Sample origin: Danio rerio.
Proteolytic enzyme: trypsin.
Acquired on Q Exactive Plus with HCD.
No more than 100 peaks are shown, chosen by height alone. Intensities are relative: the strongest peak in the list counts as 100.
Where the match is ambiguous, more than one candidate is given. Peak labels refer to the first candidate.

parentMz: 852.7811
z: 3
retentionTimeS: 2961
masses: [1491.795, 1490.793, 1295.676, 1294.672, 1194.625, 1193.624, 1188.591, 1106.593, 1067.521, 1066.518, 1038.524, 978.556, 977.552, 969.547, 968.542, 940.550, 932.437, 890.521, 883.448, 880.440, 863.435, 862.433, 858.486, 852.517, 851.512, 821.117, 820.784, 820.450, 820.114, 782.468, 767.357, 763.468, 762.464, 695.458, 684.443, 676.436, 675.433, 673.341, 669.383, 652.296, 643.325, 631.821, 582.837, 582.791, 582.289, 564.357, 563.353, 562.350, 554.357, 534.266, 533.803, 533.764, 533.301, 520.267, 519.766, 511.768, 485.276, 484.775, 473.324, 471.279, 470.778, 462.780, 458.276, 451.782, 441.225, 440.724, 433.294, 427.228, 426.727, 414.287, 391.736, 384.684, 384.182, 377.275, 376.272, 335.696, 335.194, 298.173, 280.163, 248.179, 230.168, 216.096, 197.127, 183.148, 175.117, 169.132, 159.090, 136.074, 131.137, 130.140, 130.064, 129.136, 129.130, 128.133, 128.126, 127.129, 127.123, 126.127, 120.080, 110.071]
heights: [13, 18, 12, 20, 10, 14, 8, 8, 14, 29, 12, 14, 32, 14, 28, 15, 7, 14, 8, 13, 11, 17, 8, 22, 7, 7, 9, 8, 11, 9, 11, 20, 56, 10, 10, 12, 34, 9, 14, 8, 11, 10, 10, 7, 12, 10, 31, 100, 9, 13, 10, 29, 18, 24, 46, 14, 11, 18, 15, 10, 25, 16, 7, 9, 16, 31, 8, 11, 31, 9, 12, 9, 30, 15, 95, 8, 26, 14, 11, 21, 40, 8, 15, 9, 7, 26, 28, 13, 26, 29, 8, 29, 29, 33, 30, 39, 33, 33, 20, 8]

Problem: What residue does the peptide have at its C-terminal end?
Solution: Lysine, written K.

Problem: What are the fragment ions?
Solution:
ion	m/z
reporter ion	126.127
reporter ion	127.123
reporter ion	127.129
reporter ion	128.126
reporter ion	128.133
reporter ion	129.130
reporter ion	129.136
reporter ion	130.140
reporter ion	131.137
imm. W	159.090
int. PV-CO	169.132
int. PV	197.127
int. SQ	216.096
whole tag	230.168
int. PVT-H2O	280.163
int. PVT	298.173
b4-H3PO4^2+	335.194
b4-H3PO4^2+ isotope	335.696
y1	376.272
y1 isotope	377.275
b4^2+	384.182
b4^2+ isotope	384.684
b5-H3PO4^2+	391.736
b5^2+	440.724
b5^2+ isotope	441.225
b6-H3PO4^2+	484.775
b6-H3PO4^2+ isotope	485.276
b7-H3PO4^2+	533.301
b6^2+	533.764
b7-H3PO4^2+ isotope	533.803
b6^2+ isotope	534.266
b3-H3PO4	554.357
y2	562.350
y2 isotope	563.353
y2 2nd isotope	564.357
b7^2+	582.289
b7^2+ isotope	582.791
b8-H3PO4^2+	582.837
b8^2+	631.821
b4-H3PO4	669.383
b9-H2O^2+	673.341
y3	675.433
y3 isotope	676.436
y4	762.464
y4 isotope	763.468
b4	767.357
b5-H3PO4	782.468
parent-H3PO4^3+	820.114
parent-H3PO4^3+ isotope	820.450
parent-H3PO4^3+ 2nd isotope	820.784
parent-H3PO4^3+ 3rd isotope	821.117
b5-H2O	862.433
b5-H2O isotope	863.435
b5	880.440
y5	890.521
b14-H2O^2+	932.437
b6-H3PO4	968.542
b6-H3PO4 isotope	969.547
y6	977.552
y6 isotope	978.556
a6	1038.524
b6	1066.518
b6 isotope	1067.521
y7	1106.593
y8	1193.624
y8 isotope	1194.625
y9	1294.672
y9 isotope	1295.676
y11	1490.793
y11 isotope	1491.795

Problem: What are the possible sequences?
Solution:
1) [TMT6plex]-RVS[Phospho]DLWPVTSESQSLWK[TMT6plex]	very strong

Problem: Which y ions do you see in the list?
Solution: y1, y2, y3, y4, y5, y6, y7, y8, y9 and y11.

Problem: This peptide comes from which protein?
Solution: Stromal interaction molecule 1b isoform X1 (stim1b, A0AC58I7Q6), residues 493 to 509.

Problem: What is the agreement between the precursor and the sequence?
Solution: The calculated value is m/z 852.7803, and the resulting error is +0.9 ppm.

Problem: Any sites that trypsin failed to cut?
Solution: 1 found, after R1.